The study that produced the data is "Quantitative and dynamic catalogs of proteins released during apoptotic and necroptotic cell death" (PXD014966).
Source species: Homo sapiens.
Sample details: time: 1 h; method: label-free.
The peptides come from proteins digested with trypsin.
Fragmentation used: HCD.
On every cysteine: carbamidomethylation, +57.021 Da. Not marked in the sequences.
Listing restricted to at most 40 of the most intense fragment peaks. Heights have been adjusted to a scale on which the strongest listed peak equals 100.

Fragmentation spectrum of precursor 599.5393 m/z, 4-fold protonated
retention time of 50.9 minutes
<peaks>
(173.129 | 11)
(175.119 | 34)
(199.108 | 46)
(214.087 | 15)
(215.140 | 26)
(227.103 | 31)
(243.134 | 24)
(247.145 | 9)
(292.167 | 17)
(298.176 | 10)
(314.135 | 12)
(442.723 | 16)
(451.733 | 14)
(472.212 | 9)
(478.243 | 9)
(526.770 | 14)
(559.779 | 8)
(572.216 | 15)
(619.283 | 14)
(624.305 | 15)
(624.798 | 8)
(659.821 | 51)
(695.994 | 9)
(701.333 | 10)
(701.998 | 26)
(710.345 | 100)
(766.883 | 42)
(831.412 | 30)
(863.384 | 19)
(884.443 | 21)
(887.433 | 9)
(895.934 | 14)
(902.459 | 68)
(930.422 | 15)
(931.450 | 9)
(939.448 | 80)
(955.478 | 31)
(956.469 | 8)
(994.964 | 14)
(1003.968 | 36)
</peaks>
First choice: YKPESEELTAERITEFCHR
ID confidence: 99%
Modifications: only the fixed ones
Elemental formula: C103H159N29O35S
Monoisotopic mass: 2394.1274 Da
Precursor mass error: +0.3 ppm
Explained intensity: 69%
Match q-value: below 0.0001
Measured neutral mass: 2394.128 Da
Explained peaks:
y11²⁺: 710.345
y15²⁺: 939.448
y10²⁺: 659.821
int. PE-CO: 199.108
y12²⁺: 766.883
y16²⁺: 1003.968
y1: 175.119
int. PE: 227.103
y13²⁺: 831.412
int. LT: 215.140
y17³⁺: 701.998
int. EL: 243.134
b7: 863.384
b2: 292.167
y9²⁺: 624.305
y14²⁺: 895.934
y16-H2O²⁺: 994.964
y4: 619.283
int. PES: 314.135
y11-H2O²⁺: 701.333
y3: 472.212
y8²⁺: 559.779